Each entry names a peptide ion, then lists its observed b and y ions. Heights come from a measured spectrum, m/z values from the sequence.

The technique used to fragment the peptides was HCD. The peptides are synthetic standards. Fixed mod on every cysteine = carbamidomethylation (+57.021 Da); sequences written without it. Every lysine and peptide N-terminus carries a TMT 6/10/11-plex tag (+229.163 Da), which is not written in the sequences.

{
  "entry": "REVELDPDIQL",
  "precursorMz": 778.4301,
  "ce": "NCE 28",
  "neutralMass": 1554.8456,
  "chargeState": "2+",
  "peak_list": {"1296.700": [15, "b9"],"1183.616": [17, "b8"],"971.536": [77, "b6"],"856.509": [4, "b5"],"743.425": [4, "b4"],"712.883": [79, "b10²⁺"],"700.351": [1, "y6"],"648.854": [36, "b9²⁺"],"614.382": [2, "b3"],"592.311": [100, "b8²⁺"],"585.324": [50, "y5"],"534.798": [3, "b7²⁺"],"486.272": [98, "b6²⁺"],"373.245": [4, "y3"],"260.160": [16, "y2"]}
}

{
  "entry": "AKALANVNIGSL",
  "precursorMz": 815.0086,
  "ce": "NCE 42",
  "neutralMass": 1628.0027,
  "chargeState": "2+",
  "peak_list": {"1240.778": [2, "b8"],"1126.735": [1, "b7"],"1027.666": [8, "b6"],"913.624": [4, "b5"],"842.586": [5, "b4"],"729.502": [6, "b3"],"658.465": [6, "b2"],"620.893": [26, "b8²⁺"],"563.871": [21, "b7²⁺"],"514.337": [100, "b6²⁺"],"301.207": [5, "b1"],"276.155": [1, "y3"],"219.134": [6, "y2"],"132.102": [5, "y1"]}
}

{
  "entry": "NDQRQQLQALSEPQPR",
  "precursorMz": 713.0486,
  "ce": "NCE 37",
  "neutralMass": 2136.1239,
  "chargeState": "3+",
  "peak_list": {"1138.621": [7, "y10"],"1025.537": [10, "y9"],"933.487": [7, "b14²⁺"],"897.479": [23, "y8"],"869.458": [3, "b13²⁺"],"839.953": [53, "y14²⁺"],"826.442": [13, "y7"],"820.931": [37, "b12²⁺"],"756.410": [20, "b11²⁺"],"712.894": [23, "b10²⁺"],"656.352": [30, "b9²⁺"],"626.326": [7, "y5"],"620.833": [30, "b8²⁺"],"587.299": [10, "b3"],"556.804": [10, "b7²⁺"],"500.262": [13, "b6²⁺"],"497.283": [100, "y4"],"459.240": [80, "b2"],"436.233": [7, "b5²⁺"],"372.204": [13, "b4²⁺"],"344.213": [10, "b1"],"272.172": [20, "y2"],"175.119": [10, "y1"]}
}

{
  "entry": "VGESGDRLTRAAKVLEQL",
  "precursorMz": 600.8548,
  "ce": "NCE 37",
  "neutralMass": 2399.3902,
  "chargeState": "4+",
  "peak_list": {"774.383": [1, "b6"],"629.372": [5, "y15³⁺"],"601.356": [100, "y5"],"543.012": [2, "y12³⁺"],"515.303": [3, "b3"]}
}

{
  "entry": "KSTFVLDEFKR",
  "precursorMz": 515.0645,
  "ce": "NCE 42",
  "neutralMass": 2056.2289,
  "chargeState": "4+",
  "peak_list": {"1470.815": [2, "y10"],"1282.736": [1, "y8"],"1135.667": [3, "y7"],"1036.599": [5, "y6"],"1021.645": [2, "b5"],"923.515": [5, "y5"],"922.576": [3, "b4"],"808.488": [5, "y4"],"775.508": [3, "b3"],"735.911": [6, "y10²⁺"],"692.395": [2, "y9²⁺"],"689.903": [7, "b8²⁺"],"679.445": [3, "y3"],"641.871": [4, "y8²⁺"],"628.380": [7, "b10³⁺"],"625.381": [45, "b7²⁺"],"587.428": [3, "b1"],"568.337": [9, "y7²⁺"],"567.868": [14, "b6²⁺"],"532.377": [2, "y2"],"518.803": [6, "y6²⁺"],"511.326": [47, "b5²⁺"],"461.792": [73, "b4²⁺"],"404.748": [100, "y4²⁺"],"388.258": [47, "b3²⁺"],"340.226": [27, "y3²⁺"],"337.734": [8, "b2²⁺"],"294.218": [12, "b1²⁺"],"266.692": [3, "y2²⁺"],"175.119": [62, "y1"]}
}

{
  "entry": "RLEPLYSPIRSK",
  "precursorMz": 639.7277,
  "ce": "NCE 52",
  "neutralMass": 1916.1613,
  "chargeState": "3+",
  "peak_list": {"1289.778": [6, "y9"],"1001.598": [7, "b6"],"916.578": [4, "y6"],"838.535": [18, "b5"],"829.546": [4, "y5"],"725.451": [9, "b4"],"645.393": [6, "y9²⁺"],"628.398": [48, "b3"],"593.345": [10, "b8²⁺"],"544.819": [10, "b7²⁺"],"501.303": [17, "b6²⁺"],"499.355": [15, "b2"],"463.308": [97, "y2"],"419.771": [38, "b5²⁺"],"415.276": [6, "y5²⁺"],"386.271": [92, "b1"],"376.276": [74, "y1"],"363.229": [100, "b4²⁺"],"314.703": [67, "b3²⁺"],"193.639": [40, "b1²⁺"]}
}

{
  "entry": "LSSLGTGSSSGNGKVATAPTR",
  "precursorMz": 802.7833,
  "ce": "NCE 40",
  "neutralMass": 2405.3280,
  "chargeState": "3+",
  "peak_list": {"1776.940": [6, "y17"],"1618.871": [12, "y15"],"1474.818": [10, "y13"],"1387.786": [12, "y12"],"1300.753": [11, "y11"],"1277.653": [10, "b12"],"1163.611": [8, "b11"],"1129.689": [11, "y9"],"1116.615": [16, "b20²⁺"],"1032.548": [22, "y20²⁺"],"1017.565": [11, "b18²⁺"],"982.047": [16, "b17²⁺"],"945.516": [14, "y18²⁺"],"932.525": [20, "b8"],"931.523": [15, "b16²⁺"],"896.004": [17, "b15²⁺"],"888.974": [30, "y17²⁺"],"860.463": [14, "y16²⁺"],"846.470": [32, "b14²⁺"],"845.493": [21, "b7"],"809.939": [11, "y15²⁺"],"788.472": [25, "b6"],"781.428": [12, "y14²⁺"],"737.912": [13, "y13²⁺"],"715.410": [30, "y7"],"694.396": [11, "y12²⁺"],"687.424": [36, "b5"],"650.880": [9, "y11²⁺"],"630.402": [32, "b4"],"616.341": [43, "y6"],"565.348": [19, "y9²⁺"],"545.304": [23, "y5"],"517.318": [68, "b3"],"444.257": [29, "y4"],"430.286": [51, "b2"],"373.219": [42, "y3"],"343.254": [78, "b1"],"276.167": [10, "y2"],"175.119": [100, "y1"]}
}

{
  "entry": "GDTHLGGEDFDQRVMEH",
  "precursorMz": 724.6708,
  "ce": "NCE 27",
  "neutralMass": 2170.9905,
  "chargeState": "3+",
  "peak_list": {"1532.680": [4, "y13"],"1419.596": [28, "y12"],"1373.617": [9, "b11"],"1362.574": [6, "y11"],"1176.510": [14, "y9"],"1111.522": [12, "b9"],"1061.483": [16, "y8"],"1008.968": [94, "b16²⁺"],"996.495": [5, "b8"],"944.446": [28, "b15²⁺"],"914.415": [10, "y7"],"885.897": [12, "y15²⁺"],"878.926": [15, "b14²⁺"],"867.452": [3, "b7"],"835.373": [3, "y14²⁺"],"829.392": [18, "b13²⁺"],"810.431": [4, "b6"],"799.388": [42, "y6"],"766.844": [20, "y13²⁺"],"753.409": [10, "b5"],"710.302": [14, "y12²⁺"],"687.312": [43, "b11²⁺"],"681.791": [4, "y11²⁺"],"671.329": [4, "y5"],"640.325": [63, "b4"],"629.799": [5, "b10²⁺"],"588.759": [6, "y9²⁺"],"556.265": [49, "b9²⁺"],"531.245": [19, "y8²⁺"],"503.266": [28, "b3"],"498.751": [29, "b8²⁺"],"434.230": [20, "b7²⁺"],"416.160": [10, "y3"],"405.719": [22, "b6²⁺"],"402.219": [45, "b2"],"400.198": [20, "y6²⁺"],"377.208": [30, "b5²⁺"],"320.666": [90, "b4²⁺"],"285.119": [16, "y2"],"156.077": [100, "y1"]}
}